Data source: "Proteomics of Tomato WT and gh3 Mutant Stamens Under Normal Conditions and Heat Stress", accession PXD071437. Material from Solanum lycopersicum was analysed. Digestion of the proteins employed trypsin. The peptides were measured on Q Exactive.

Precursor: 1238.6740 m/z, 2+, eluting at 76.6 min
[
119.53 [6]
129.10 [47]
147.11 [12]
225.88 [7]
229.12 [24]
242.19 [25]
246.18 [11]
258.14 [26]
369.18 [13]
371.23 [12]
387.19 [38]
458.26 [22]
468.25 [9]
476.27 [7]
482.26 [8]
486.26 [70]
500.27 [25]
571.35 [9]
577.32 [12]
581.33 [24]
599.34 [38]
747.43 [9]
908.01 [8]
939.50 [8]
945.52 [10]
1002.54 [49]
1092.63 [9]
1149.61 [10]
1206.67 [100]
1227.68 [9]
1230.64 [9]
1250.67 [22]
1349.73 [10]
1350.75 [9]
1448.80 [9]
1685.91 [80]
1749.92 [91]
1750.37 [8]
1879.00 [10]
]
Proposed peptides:
1. VETGVIKPGM(+15.99)VVTFGPTGLTTEVK: high, 99%
PTMs: oxidation on M10; Molecular formula: C111H186N26O35S; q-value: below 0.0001; Measured neutral mass: 2475.333 Da; Order taken from the database: V1-E2, T3-G4, P8-M10, P16-T17, G18-L19, T21-E22
Interpreted peaks: 1206.67 precursor-CH4SO^2, 1749.92 y(17), 1685.91 y(17)-CH4SO, 486.26 b(5), 1002.54 y(10), 129.10 y(1)-H2O, 599.34 b(6), 387.19 b(4), 258.14 int(TGV), 242.19 int(IK), 229.12 b(2), 581.33 b(6)-H2O, 458.26 y(4)-H2O, 1250.67 y(12), 369.18 b(4)-H2O, 371.23 int(TGVI), 147.11 y(1), 577.32 y(5), 246.18 y(2), 1349.73 y(13), 945.52 y(9), 1149.61 y(11), 571.35 a(6), 1448.80 y(14), 747.43 y(7), 468.25 b(5)-H2O, 939.50 y(18)^2, 476.27 y(4)